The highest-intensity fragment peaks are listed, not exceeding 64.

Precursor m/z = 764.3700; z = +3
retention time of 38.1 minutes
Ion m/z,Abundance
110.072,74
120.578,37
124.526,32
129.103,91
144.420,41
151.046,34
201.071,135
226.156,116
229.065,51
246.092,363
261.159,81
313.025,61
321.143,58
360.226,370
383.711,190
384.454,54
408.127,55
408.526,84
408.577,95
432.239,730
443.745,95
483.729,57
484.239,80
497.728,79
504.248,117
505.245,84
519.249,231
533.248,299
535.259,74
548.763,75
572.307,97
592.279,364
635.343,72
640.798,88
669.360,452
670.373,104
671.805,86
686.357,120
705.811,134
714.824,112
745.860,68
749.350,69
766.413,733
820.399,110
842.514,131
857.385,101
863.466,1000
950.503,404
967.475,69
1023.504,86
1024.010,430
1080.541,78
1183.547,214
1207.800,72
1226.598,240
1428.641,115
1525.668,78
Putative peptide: MNPKQEEHAFESPPPPDVGGK (99%)
PTMs: none | Precursor mass error: +8.4 ppm | Bonds covered: 12 of 20 | Protein match: Protrudin (ZFYVE27, Q5T4F4) | Protein positions: 234-254 | Species: Homo sapiens | Order not shown by the fragments: P3-E7, F10-E11, P16-D17, G19-K21
Fragment ions: 110.072 = Imm-H | 129.103 = y(1)-H2O+ | 226.156 = PK internal | 229.065 = b(2)-NH3+ | 246.092 = b(2)+ | 261.159 = y(3)+ | 360.226 = y(4)+ | 383.711 = y(8)++ | 432.239 = y(9)++ | 497.728 = b(8)++ | 504.248 = PPPPD internal | 533.248 = b(9)++ | 572.307 = y(6)+ | 669.360 = y(7)+ | 705.811 = b(12)-H2O++ | 714.824 = b(12)++ | 766.413 = y(8)+ | 857.385 = b(7)+ | 863.466 = y(9)+ | 950.503 = y(10)+ | 1023.504 = y(19)++ | 1080.541 = y(20)++ | 1226.598 = y(12)+ | 1428.641 = b(12)+ | 1525.668 = b(13)+

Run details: Sampled organism(s): Homo sapiens. Proteins were subjected to digestion with trypsin. Fragmentation was carried out by HCD.